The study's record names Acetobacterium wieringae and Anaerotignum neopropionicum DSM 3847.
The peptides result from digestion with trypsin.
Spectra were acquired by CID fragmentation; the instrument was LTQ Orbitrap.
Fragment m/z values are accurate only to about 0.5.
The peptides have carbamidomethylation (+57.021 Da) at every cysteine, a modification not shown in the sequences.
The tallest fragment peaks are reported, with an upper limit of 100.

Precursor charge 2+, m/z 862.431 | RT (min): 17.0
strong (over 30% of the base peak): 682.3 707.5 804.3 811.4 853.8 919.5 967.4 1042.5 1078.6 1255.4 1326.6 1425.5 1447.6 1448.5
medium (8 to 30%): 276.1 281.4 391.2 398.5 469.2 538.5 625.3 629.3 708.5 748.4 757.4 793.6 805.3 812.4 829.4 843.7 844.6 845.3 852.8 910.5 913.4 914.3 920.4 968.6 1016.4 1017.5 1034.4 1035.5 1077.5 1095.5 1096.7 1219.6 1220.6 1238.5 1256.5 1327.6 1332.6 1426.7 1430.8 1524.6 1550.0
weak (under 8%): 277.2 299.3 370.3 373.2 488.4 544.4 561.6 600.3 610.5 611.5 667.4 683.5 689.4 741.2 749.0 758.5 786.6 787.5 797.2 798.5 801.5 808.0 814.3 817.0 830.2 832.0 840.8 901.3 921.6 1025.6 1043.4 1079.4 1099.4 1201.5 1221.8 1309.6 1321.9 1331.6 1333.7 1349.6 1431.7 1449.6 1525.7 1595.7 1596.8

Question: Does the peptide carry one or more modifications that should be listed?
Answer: No, none to report.

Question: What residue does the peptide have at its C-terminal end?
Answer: Arginine, written R.

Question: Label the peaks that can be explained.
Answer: 1326.6 = y12; 967.4 = y9; 1255.4 = y11; 811.4 = y7; 853.8 = precursor-H2O++; 682.3 = y6; 1425.5 = y13; 1042.5 = b10; 1095.5 = y10; 1327.6 = y12 iso1; 1256.5 = y11 iso1; 757.4 = b7; 913.4 = b9; 1238.5 = y11-NH3; 910.5 = y8; 469.2 = b5; 812.4 = y7 iso1; 1524.6 = y14; 1077.5 = y10-H2O; 1332.6 = b13-NH3; 914.3 = b9 iso1; 629.3 = b6; 1096.7 = y10 iso1; 625.3 = y5; 1333.7 = b13-NH3 iso1; 1043.4 = b10 iso1; 1309.6 = y12-NH3; 758.5 = b7 iso1; 798.5 = y15++; 814.3 = b8; 370.3 = a4; 1595.7 = y15; 1349.6 = b13; 1596.8 = y15 iso1; 1099.4 = b11; 299.3 = b3; 1331.6 = b13-H2O; 1025.6 = b10-NH3; 1525.7 = y14 iso1

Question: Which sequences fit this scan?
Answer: KAVVACQGVEGSYAER (0.99)

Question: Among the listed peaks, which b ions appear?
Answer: b3, b5, b6, b7, b8, b9, b10, b11 and b13.

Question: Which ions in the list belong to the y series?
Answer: y5, y6, y7, y8, y9, y10, y11, y12, y13, y14 and y15.

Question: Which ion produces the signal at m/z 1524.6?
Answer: The signal at m/z 1524.6 corresponds to y14, namely the last 14 residues (VVACQGVEGSYAER), charge 1+.

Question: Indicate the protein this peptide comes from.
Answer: Bifunctional chorismate mutase/prephenate dehydratase (pheA, A0A136WFM1, Anaerotignum neopropionicum), residues 110 to 125.